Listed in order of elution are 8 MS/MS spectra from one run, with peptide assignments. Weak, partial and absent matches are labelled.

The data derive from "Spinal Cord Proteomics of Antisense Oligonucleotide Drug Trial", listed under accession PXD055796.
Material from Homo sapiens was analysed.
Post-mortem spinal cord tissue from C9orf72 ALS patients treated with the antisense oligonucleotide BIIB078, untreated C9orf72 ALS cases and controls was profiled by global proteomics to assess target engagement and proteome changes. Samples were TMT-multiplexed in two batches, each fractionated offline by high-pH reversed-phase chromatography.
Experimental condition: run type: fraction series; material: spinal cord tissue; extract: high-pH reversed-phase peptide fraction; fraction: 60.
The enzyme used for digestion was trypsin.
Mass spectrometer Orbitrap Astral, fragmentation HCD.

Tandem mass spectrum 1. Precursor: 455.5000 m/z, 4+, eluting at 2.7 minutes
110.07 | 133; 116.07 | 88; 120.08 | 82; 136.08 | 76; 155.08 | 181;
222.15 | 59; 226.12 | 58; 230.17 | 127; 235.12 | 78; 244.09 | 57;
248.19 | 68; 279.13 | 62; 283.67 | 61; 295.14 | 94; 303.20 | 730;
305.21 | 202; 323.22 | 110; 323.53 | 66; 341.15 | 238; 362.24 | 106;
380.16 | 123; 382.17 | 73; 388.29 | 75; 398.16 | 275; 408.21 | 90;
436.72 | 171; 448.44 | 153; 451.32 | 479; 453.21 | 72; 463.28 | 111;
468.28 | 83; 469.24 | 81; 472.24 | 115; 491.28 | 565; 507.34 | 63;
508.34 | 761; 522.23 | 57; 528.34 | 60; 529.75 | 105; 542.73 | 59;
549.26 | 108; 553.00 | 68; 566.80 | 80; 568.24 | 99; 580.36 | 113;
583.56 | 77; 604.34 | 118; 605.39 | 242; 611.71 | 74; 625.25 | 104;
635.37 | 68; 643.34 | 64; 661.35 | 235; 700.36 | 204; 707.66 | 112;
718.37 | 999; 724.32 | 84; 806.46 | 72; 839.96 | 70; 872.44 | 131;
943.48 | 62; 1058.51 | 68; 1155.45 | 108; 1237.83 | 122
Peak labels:
451.32,y1
508.34,y2
605.39,y3
303.20,y3++
362.24,b1
491.28,b2
661.35,b4
718.37,b5
872.44,b7
943.48,b8
1058.51,b9
643.34,b4-H2O
700.36,b5-H2O
463.28,a2
155.08,GP internal
226.12,PGA internal
244.09,GAD internal
341.15,PGAD internal
398.16,PGADG internal
305.21,whole tag
ID: [+304.2071]-GEP[+15.9949]GGPGADGVPGK[+304.2071]
Certainty: 75%
Observed mass: 1817.971 Da

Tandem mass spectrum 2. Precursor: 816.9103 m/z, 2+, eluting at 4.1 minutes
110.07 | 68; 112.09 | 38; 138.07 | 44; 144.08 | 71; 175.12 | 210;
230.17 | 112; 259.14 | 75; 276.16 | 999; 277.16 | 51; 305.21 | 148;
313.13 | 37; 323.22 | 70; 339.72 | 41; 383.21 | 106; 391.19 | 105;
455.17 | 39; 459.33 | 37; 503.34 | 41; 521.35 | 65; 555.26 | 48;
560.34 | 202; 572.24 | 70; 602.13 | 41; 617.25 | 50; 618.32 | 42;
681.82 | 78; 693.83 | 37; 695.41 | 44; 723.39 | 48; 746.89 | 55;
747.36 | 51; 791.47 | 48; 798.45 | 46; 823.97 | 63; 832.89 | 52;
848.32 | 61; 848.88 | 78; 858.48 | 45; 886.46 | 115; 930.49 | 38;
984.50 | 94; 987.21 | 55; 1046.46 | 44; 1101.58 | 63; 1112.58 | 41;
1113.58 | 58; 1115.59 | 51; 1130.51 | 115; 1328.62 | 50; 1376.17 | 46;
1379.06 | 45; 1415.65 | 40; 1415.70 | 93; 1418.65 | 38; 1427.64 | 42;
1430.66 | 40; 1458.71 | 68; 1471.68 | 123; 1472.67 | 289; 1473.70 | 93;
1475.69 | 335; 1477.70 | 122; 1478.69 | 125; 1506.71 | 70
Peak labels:
175.12,y1
276.16,y2
391.19,y3
747.36,y6
1130.51,y9
560.34,b3
723.39,b4
886.46,b5
1113.58,b7
1458.71,b10
259.14,y2-NH3
617.25,y5-NH3
112.09,R-NH3 immonium
305.21,whole tag
ID: [+304.2071]-PTGYYLNEDTR
Certainty: 99%
Chemical formula: C66[13C]7H110N16[15N]2O24
Matched intensity: 39%
Bond coverage: 8 of 10
Observed mass: 1631.806 Da
Specificity: one end was not made by the enzyme

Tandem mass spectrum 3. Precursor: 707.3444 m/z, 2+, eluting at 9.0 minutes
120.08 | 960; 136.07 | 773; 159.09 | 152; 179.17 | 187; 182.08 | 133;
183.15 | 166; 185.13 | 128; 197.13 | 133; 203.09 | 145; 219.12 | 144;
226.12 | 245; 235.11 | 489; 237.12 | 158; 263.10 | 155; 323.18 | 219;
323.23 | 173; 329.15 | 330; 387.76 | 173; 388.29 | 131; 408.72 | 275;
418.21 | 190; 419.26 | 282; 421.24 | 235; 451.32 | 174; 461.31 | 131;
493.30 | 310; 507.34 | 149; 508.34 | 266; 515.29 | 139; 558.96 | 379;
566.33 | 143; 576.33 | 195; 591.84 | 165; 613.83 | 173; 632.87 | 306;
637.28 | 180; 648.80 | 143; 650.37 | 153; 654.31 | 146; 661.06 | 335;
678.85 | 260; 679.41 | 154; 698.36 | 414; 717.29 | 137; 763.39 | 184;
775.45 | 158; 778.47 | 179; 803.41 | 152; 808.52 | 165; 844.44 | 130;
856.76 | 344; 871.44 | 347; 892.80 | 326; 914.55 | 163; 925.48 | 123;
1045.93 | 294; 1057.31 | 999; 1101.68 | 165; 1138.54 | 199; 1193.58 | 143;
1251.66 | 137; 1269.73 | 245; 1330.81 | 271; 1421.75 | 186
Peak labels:
182.08,y1
329.15,y2
493.30,b2
871.44,b5
576.33,b3-H2O
120.08,F immonium
136.07,Y immonium
ID: [+304.2071]-STTNYVDFY
Certainty: 35%
Observed mass: 1412.674 Da

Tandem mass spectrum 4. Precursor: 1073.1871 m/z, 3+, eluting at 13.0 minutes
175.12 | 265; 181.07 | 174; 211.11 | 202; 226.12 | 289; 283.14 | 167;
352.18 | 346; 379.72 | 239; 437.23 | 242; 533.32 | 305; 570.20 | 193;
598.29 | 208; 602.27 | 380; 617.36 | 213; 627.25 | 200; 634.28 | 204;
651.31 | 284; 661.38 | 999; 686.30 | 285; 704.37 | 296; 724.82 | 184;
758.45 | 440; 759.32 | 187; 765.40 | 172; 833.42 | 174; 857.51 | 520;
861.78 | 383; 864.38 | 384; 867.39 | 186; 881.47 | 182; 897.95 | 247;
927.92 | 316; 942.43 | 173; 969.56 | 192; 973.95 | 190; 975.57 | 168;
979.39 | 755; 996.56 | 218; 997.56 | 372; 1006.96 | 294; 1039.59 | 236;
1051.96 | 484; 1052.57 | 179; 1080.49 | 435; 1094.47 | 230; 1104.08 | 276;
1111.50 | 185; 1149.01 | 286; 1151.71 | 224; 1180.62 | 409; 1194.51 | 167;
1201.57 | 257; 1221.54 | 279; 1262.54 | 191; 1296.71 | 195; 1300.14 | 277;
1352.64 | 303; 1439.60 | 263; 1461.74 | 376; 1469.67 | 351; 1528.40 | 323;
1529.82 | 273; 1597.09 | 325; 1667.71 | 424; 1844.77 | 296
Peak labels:
175.12,y1
864.38,y7
979.39,y8
1221.54,y10
1439.60,y12
1667.71,y14
533.32,b2
661.38,b3
758.45,b4
857.51,b5
1296.71,b10
759.32,y6-H2O
602.27,y10-H2O++
997.56,b7-H2O
ID: [+304.2071]-LDQPVSAPPSPRDISMEIDSPENMMR via the M+1 peak
Certainty: 90%
Chemical formula: C129[13C]7H223N35[15N]2O46S3
Matched intensity: 31%
Bond coverage: 11 of 25
Observed mass: 3216.539 Da (M+1 peak)

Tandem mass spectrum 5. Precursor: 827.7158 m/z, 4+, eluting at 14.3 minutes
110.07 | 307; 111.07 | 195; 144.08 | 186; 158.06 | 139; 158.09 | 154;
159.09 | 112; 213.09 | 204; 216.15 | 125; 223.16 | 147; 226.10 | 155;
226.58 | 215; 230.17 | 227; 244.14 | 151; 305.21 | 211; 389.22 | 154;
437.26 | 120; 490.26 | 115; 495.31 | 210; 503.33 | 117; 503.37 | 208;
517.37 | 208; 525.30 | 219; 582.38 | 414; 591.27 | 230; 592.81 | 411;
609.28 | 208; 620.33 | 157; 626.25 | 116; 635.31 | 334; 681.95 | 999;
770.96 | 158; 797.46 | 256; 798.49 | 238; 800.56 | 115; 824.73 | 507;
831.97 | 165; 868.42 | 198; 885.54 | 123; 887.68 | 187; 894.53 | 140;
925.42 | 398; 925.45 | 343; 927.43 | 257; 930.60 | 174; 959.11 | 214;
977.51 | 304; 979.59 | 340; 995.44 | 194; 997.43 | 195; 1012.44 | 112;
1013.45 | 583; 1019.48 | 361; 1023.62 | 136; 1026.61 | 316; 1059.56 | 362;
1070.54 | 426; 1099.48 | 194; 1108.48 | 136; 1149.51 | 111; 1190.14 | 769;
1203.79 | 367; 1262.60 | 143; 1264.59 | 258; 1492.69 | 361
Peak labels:
389.22,y3
490.26,y4
925.42,y7
1012.44,y8
1149.51,y9
1262.60,y10
1492.69,y12
925.45,y15++
1190.14,y17++
517.37,b2
959.11,b12++
1023.62,b13++
158.09,y1-NH3
995.44,y8-NH3
868.42,y14-NH3++
110.07,H immonium
305.21,whole tag
ID: [+304.2071]-VLALLDK[+304.2071]PPFLTQ[+0.9840]LHSC[+57.0215]FQTVDR
Certainty: 75%
Close rivals: [+304.2071]-VLALLDK[+304.2071]PPFLTQLHSC[+57.0215]FQTVDR via the M+1 peak (confidence 20%)
A deamidated peptide is hard to tell from a heavier isotope of the unmodified one.
Observed mass: 3306.834 Da

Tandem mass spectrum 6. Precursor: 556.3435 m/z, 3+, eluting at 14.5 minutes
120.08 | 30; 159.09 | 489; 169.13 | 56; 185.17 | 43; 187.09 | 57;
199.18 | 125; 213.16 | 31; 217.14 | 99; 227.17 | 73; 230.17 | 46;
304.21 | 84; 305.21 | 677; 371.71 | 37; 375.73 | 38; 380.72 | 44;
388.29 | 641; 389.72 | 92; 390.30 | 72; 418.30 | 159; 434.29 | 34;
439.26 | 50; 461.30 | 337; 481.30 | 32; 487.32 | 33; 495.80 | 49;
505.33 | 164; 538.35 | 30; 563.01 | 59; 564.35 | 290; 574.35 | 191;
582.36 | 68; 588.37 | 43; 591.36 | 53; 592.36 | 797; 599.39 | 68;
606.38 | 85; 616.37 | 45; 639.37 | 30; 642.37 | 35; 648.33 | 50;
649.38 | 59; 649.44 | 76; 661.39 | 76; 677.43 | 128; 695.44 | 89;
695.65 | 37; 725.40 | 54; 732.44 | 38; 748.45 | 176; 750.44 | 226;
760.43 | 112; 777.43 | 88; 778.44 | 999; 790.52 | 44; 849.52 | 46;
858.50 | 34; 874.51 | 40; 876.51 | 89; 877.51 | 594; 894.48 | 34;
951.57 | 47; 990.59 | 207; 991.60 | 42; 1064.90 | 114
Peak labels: no ion series assigned
ID: unknown
Observed mass: 1666.009 Da

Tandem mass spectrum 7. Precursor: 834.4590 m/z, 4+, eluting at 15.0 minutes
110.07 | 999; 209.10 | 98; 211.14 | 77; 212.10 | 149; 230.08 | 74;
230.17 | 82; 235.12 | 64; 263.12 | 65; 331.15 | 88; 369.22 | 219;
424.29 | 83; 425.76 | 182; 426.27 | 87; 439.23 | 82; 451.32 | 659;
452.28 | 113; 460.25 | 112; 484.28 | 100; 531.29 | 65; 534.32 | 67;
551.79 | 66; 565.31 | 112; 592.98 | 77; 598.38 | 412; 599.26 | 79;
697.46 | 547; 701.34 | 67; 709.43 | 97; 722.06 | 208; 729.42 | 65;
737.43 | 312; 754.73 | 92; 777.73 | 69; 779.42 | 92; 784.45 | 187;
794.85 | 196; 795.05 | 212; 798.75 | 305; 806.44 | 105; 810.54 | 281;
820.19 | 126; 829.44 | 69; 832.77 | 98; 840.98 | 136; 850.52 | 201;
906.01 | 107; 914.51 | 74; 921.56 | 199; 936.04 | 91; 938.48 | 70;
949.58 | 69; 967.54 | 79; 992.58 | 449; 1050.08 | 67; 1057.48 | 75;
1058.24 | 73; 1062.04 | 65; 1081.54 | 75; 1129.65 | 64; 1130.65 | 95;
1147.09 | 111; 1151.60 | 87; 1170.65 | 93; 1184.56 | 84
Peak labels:
451.32,y1
598.38,y2
697.46,y3
810.54,y4
1170.65,y8
452.28,b1
737.43,b3
850.52,b4
921.56,b5
992.58,b6
1129.65,b7
784.45,b11++
840.98,b12++
914.51,b13++
722.06,b17+++
779.42,b19+++
906.01,b13-NH3++
424.29,a1
709.43,a3
209.10,AH internal
212.10,PN internal
230.08,DGG internal
235.12,HP internal
439.23,PNLN internal
110.07,H immonium
1130.65,b7 M+1
ID: [+304.2071]-FWVLAAHPNLNLFAAGHDGGMIVFK[+304.2071] via the M+1 peak
Certainty: 99%
Chemical formula: C146[13C]14H239N35[15N]4O36S
Matched intensity: 61%
Bond coverage: 15 of 24
Observed mass: 3333.807 Da (M+1 peak)

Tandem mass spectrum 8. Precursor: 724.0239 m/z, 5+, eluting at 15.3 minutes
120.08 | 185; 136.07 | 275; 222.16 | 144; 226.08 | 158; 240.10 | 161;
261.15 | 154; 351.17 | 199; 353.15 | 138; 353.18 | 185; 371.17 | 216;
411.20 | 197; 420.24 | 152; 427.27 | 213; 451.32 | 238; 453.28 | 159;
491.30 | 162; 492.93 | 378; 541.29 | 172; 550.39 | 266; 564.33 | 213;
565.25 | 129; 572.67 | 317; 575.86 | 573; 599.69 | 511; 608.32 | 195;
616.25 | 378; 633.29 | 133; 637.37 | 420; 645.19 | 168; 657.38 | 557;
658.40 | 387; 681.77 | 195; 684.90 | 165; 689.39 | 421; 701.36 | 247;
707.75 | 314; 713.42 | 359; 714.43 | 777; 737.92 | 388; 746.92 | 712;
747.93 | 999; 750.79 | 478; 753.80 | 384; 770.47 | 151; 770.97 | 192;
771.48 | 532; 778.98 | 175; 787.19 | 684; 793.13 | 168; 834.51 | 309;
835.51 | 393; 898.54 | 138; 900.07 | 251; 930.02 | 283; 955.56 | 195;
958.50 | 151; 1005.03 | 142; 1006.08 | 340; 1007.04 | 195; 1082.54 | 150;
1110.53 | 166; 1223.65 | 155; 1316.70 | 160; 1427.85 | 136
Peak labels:
451.32,y1
550.39,y2
746.92,y10++
575.86,b5++
657.38,b6++
770.47,b8++
834.51,b9++
898.54,b10++
955.56,b11++
689.39,y9-H2O++
737.92,y10-H2O++
835.51,b2-NH3
371.17,QQN internal
120.08,F immonium
136.07,Y immonium
770.97,b8++ M+1
771.48,b8++ M+2
ID: [+304.2071]-K[+304.2071]DQVAYLIQQNVIPPFC[+57.0215]NLLTVK[+304.2071] via the M+2 peak
Certainty: 85%
Chemical formula: C148[13C]21H276N34[15N]6O43S
Matched intensity: 31%
Bond coverage: 9 of 22
Observed mass: 3615.083 Da (M+2 peak)